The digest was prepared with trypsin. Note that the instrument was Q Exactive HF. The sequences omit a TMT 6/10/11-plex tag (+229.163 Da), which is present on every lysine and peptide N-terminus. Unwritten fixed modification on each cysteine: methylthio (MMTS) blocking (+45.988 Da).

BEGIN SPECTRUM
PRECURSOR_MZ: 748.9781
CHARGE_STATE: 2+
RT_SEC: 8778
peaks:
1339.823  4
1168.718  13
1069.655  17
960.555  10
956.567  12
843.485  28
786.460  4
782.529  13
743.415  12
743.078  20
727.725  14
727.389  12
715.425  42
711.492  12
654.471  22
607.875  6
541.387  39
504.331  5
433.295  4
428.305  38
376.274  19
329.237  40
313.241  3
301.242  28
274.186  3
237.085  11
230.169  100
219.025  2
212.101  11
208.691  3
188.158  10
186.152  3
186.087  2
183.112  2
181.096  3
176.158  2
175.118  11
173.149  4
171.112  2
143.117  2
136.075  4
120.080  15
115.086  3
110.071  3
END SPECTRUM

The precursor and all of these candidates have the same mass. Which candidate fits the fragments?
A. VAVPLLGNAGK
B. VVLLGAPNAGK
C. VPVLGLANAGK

Choice B, VVLLGAPNAGK.

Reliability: high, 99%
Peak assignments:
376.27: y1
433.30: y2
504.33: y3
715.43: y5
786.46: y6
843.49: y7
956.57: y8
1069.66: y9
1168.72: y10
329.24: b1
428.31: b2
541.39: b3
654.47: b4
711.49: b5
782.53: b6
301.24: a1
143.12: internal LG-CO
171.11: internal LG
186.09: internal NA
212.10: internal PN
230.17: whole tag